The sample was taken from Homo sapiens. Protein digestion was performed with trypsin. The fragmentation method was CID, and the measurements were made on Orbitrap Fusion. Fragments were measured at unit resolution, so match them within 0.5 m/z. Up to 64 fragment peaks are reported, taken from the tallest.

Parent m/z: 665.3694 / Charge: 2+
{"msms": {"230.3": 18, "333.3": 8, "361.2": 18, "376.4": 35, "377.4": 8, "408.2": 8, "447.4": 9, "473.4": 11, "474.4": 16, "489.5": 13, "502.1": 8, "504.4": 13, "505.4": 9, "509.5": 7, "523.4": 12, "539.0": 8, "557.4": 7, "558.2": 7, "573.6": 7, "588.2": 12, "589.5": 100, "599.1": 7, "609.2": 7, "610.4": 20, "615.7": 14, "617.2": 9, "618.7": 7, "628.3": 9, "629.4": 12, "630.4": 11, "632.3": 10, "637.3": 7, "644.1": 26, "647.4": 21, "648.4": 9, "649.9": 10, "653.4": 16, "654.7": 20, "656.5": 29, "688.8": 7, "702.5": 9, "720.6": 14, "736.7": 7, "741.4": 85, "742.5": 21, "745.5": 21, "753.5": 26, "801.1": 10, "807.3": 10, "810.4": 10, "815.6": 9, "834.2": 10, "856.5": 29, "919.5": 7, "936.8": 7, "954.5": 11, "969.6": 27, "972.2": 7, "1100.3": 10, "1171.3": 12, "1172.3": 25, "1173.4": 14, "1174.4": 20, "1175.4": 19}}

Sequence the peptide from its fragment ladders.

Precursor (2+) at m/z 665.3694: neutral mass 1328.724 Da.

y ladder from the C-terminus, baseline water + proton = 19.018:
y1 376.4: +357.4 = K(+229.16)
y2 523.4: +147.0 = F
y3 610.4: +87.0 = S
y4 741.4: +131.0 = M
y5 856.5: +115.1 = D
y6 969.6: +113.1 = L/I
Beyond the last y ion, up to the whole peptide (MH+): 360.1 = M with the terminal +229.16

Stepping through the b ions from the N-terminus, beginning from a proton (1.007):
b1 361.2: +360.2 = M with the terminal +229.16
b2 474.4: +113.2 = L/I
b3 589.5: +115.1 = D
b4 720.6: +131.1 = M
b6 954.5: +233.9 = possibly A + Y, or F + S, or H + P, or M(+15.99) + S (order not shown)
Spacing between the final b ion and MH+ minus water: 357.2 = K(+229.16)

So the match is [+229.1629]-MLDMSFK[+229.1629], and its mass works out to 1328.724 Da. Caveat: nothing in these steps tells L from I.

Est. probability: 99%
Labelled peaks: b3 at 589.5 | y4 at 741.4 | y1 at 376.4 | precursor-H2O^2+ at 656.5 | y5 at 856.5 | y6 at 969.6 | y4 M+1 at 742.5 | y3 at 610.4 | b1 at 361.2 | b2 at 474.4 | b4 at 720.6 | y2 at 523.4 | b6 at 954.5 | b4-H2O at 702.5 | a1 at 333.3 | y1 M+1 at 377.4